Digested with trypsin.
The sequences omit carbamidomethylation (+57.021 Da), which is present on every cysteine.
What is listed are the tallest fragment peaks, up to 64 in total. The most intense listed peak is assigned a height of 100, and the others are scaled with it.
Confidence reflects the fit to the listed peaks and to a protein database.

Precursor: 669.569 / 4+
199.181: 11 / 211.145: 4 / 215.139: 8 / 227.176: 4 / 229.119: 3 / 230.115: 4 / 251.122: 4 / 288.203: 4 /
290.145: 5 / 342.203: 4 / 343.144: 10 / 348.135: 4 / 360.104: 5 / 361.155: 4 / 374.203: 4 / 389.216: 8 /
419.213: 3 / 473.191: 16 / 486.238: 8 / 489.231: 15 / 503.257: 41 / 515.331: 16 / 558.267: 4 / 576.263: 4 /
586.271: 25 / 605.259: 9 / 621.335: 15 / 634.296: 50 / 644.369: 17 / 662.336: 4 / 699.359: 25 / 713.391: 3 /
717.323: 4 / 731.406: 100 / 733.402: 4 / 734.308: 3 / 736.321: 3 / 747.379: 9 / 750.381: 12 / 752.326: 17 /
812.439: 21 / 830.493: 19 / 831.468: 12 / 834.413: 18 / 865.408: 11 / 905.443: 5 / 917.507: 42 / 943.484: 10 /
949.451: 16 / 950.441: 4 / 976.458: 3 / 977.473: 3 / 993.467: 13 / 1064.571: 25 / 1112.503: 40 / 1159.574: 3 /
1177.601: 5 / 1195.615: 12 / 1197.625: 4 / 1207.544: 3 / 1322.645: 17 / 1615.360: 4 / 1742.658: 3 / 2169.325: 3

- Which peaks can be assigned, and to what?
  b2 215.14; y2 290.15; int(QMT-H2O) 343.14; int(QMT) 361.16; y3 389.22; int(PIYD) 489.23; y4 503.26; int(PIYDS) 576.26; b5 605.26; y5 634.30; b6-H2O 734.31; y6 747.38; b6 752.33; y7 834.41; b7 865.41; b8 993.47; y9 1112.50; b10-H2O 1207.54; y11 1322.65

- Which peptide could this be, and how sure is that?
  {"ITNEM[Oxidation]FIQMTQPIYDSLMNVDR": "confident"}

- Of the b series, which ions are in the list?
  b2, b5, b6, b7 and b8.

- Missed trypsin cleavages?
  Count: 0.

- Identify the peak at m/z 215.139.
  m/z 215.139 is identified as b2, representing the first 2 residues (IT), charge 1+.

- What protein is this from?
  Tumor necrosis factor alpha-inducing protein (BIZ48_02855, A0A024C515, Helicobacter pylori), residues 105 to 126; the same sequence is also encoded elsewhere (other genes: 20).